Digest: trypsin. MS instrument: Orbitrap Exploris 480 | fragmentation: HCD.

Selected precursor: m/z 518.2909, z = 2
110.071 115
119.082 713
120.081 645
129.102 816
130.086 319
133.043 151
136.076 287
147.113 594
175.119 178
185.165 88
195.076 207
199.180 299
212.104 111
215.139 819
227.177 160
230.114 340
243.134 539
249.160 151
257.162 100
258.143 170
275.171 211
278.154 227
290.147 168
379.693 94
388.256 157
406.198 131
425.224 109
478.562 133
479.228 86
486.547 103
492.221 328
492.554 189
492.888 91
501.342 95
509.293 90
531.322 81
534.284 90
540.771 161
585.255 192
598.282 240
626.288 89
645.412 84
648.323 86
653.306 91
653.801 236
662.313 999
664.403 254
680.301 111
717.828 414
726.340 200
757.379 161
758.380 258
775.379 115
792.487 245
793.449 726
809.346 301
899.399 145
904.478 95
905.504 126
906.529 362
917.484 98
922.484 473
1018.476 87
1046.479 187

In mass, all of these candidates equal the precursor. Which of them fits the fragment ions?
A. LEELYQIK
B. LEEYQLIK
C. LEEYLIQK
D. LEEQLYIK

C; LEEYLIQK. Per candidate, the matched b and y ions number 7 for A, 6 for B, 9 for C and 5 for D.

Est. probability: 99%
Labelled peaks: 215.139 a_2; 129.102 y_1-18; 793.449 y_6; 147.113 y_1; 243.134 b_2; 922.484 y_7; 130.086 y_1-17; 136.076 imm Y; 664.403 y_5; 275.171 y_2; 258.143 y_2-17; 388.256 y_3; 406.198 int(EYL); 257.162 y_2-18; 904.478 y_7-18; 501.342 y_4; 648.323 b_5